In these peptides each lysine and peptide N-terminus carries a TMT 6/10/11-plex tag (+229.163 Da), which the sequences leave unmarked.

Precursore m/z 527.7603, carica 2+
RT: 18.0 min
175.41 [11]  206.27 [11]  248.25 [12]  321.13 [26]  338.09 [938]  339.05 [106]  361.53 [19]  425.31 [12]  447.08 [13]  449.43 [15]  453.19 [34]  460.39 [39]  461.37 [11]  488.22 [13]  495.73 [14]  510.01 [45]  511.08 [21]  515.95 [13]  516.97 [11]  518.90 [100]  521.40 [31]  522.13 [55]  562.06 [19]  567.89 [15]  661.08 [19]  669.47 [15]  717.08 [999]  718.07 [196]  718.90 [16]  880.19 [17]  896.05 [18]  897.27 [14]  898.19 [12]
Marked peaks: 321.13 is y2-NH3 | 338.09 is y2 | 453.19 is y3 | 510.01 is y4 | 518.90 is prec-H2O++ | 717.08 is b6 | 718.07 is b6 isotope
Peptide call: GNSGGDYR
Reliability: fairly high, 95%
Share of listed intensity explained: 81%
Neutral mass: 1053.506 Da
Order taken from the database: G1-G4, Y7-R8

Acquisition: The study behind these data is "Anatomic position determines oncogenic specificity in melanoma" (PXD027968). Source species: Homo sapiens. Experimental condition: strain: WM3918; material: melanoma cells; genotype: CRKL overexpression; extract: anti-V5 immunoprecipitation; multiplexed groups: V5-tagged CRKL bait (6 replicates) and untagged CRKL control (5 replicates). The proteins underwent trypsin digestion. Setup: Orbitrap Fusion Lumos, CID. MS2 resolution: low (0.5 m/z tolerance).